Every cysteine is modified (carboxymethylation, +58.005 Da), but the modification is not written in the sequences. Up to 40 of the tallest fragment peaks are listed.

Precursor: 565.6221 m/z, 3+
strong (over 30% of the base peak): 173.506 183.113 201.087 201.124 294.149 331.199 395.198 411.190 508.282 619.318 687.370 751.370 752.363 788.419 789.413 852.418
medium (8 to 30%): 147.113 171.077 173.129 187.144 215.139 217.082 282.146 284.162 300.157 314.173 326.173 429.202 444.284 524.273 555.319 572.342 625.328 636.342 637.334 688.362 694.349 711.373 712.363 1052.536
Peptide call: Q(+0.98)VAELTSITDQLTM(+15.99)K
Chance of being right: 0.98
Mods: deamidation on Q1 and oxidation on M14; Chemical formula: C71H123N17O28S; Calculated mass: 1693.8444 Da; Protein match: Paramyosin (MEDL_24660, A0A8S3RM96); Neutral mass: 1693.844 Da; Order taken from the database: Q1-A3, L5-T6, S7-I8
Identified fragments: {"852.418": "y(7)", "395.198": "y(3)", "201.087": "internal AE", "788.419": "y(7)-CH4SO", "751.370": "y(6)", "201.124": "a(2)", "294.149": "y(2)", "508.282": "y(4)", "411.190": "b(4)-H2O", "619.318": "y(5)-NH3", "687.370": "y(6)-CH4SO", "331.199": "y(3)-CH4SO", "636.342": "y(5)", "444.284": "y(4)-CH4SO", "215.139": "internal LT", "282.146": "b(3)-H2O", "217.082": "internal TD", "314.173": "internal AEL", "625.328": "b(6)-H2O", "572.342": "y(5)-CH4SO", "429.202": "b(4)", "524.273": "b(5)-H2O", "1052.536": "y(9)", "147.113": "y(1)", "300.157": "b(3)", "187.144": "internal LT-CO"}

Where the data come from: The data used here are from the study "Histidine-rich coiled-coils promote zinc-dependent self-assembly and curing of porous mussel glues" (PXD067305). This sample is of Mytilus edulis origin. For digestion, trypsin was used. Spectra were acquired on Orbitrap Fusion.